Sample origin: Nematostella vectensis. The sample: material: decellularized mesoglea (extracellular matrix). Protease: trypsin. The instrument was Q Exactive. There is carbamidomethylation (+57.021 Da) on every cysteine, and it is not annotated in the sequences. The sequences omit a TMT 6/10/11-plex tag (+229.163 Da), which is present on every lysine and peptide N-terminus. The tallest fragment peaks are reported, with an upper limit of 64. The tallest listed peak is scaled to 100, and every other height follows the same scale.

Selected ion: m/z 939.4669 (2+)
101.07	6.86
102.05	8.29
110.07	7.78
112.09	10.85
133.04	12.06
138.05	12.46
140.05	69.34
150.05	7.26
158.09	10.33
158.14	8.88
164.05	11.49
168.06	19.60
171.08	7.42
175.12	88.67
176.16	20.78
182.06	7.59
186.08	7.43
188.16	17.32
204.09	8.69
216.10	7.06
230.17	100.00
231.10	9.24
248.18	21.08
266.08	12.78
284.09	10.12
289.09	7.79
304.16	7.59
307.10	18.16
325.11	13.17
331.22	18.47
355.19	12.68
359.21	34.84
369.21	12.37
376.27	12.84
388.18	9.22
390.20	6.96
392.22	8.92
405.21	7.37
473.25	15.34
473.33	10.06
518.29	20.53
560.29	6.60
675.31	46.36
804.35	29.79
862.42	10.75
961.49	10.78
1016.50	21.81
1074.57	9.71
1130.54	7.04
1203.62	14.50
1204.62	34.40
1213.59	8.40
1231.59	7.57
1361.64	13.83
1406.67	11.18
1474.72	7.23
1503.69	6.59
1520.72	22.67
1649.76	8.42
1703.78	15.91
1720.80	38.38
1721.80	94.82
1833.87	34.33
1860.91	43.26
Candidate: ENSDELVNTELTER
Probability: 99%
Next best: none in contention
Formula: C74[13C]4H129N20[15N]O32 | Precursor error: -1.3 ppm | Cleavages seen: 13 of 13 | Residues the ladder does not order: none
Interpreted peaks: 230.17 [intact tag] | 175.12 [y1] | 675.31 [b4] | 359.21 [b1] | 804.35 [b5] | 1016.50 [b7] | 518.29 [y4] | 331.22 [a1] | 473.25 [b2] | 1203.62 [y10] | 112.09 [R-NH3 immonium] | 961.49 [y8] | 862.42 [y7] | 158.09 [y1-NH3] | 1074.57 [y9] | 388.18 [y3-NH3] | 1213.59 [b9-H2O] | 102.05 [E immonium] | 304.16 [y2] | 1231.59 [b9] | 405.21 [y3] | 1130.54 [b8] | 560.29 [b3]